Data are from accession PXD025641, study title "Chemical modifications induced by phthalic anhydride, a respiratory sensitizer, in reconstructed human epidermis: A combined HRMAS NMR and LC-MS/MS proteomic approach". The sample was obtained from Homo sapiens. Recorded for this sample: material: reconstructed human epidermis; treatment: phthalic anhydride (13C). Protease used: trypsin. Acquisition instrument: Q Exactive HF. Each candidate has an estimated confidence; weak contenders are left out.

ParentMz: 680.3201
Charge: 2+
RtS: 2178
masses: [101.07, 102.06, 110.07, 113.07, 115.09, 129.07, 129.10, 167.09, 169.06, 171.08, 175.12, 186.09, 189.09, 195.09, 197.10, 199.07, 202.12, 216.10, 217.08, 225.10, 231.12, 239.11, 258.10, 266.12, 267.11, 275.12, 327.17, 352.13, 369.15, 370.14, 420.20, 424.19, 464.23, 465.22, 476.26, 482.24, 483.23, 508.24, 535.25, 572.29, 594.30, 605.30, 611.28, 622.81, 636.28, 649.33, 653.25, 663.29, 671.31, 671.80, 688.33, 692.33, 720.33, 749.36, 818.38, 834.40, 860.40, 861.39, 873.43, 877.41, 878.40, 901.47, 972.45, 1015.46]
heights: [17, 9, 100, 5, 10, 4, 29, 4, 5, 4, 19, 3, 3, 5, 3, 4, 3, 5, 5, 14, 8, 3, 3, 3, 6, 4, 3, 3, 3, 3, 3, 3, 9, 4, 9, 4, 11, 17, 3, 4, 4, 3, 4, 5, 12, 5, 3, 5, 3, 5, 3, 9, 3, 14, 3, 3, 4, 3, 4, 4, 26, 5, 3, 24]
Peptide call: N[Deamidated]TKHEISEMNR - 99%
Chemical formula: C54H90N18O21S
Error: +0.6 ppm
Explained intensity: 56%
Cleavages seen: 8 of 10
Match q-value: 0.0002
Taxon: Homo sapiens
Precursor neutral mass: 1358.626 Da
Order not shown by the fragments: S7-E8, M9-N10
Assigned peaks: 175.12 = y1 | 420.20 = y3 | 636.28 = y5 | 749.36 = y6 | 878.40 = y7 | 1015.46 = y8 | 508.24 = y8++ | 572.29 = y9++ | 622.81 = y10++ | 217.08 = b2 | 482.24 = b4 | 611.28 = b5 | 860.40 = y7-H2O | 199.07 = b2-H2O | 327.17 = b3-H2O | 464.23 = b4-H2O | 189.09 = a2 | 671.31 = prec-H2O++ | 671.80 = prec-NH3++ | 239.11 = internal-HE-CO | 267.11 = internal-HE | 102.06 = E immonium | 110.07 = H immonium